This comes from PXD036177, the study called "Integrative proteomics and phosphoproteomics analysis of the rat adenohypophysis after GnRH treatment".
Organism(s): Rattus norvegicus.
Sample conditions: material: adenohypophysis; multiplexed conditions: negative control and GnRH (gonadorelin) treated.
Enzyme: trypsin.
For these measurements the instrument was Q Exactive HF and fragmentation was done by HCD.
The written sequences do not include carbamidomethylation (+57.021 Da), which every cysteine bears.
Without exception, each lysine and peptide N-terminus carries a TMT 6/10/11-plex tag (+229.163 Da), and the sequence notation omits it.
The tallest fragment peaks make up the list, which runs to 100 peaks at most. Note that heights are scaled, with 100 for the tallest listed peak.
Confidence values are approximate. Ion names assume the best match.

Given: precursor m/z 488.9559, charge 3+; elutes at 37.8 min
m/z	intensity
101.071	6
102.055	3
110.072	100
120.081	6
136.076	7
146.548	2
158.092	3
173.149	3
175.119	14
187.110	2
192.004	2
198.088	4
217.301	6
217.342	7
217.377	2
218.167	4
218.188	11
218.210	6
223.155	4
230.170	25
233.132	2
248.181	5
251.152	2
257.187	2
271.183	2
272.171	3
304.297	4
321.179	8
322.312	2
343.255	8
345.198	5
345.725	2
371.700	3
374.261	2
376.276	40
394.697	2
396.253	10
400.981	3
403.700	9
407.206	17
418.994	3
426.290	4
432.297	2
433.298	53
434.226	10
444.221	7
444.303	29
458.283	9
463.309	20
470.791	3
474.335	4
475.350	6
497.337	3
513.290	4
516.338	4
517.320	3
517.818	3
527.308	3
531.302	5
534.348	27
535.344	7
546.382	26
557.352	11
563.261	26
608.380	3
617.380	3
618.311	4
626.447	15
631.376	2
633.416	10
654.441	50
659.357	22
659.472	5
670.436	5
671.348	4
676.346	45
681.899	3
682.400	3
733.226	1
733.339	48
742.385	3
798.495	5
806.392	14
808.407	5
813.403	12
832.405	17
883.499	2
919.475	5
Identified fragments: y1 376.276; y2 433.298; y3 546.382; y4 659.472; b1 345.198; b3 531.302; b4 659.357; b5 806.392; b6 919.475; b3-H2O 513.290; imm. Q 101.071; whole tag 230.170
Putative peptide: DVSQM(+15.99)LLGK
Posterior probability: 0.99
Mods: oxidation on M5
Chemical formula: C58[13C]8H115N13[15N]2O19S
Precursor error: +2.4 ppm
Matched intensity: 23%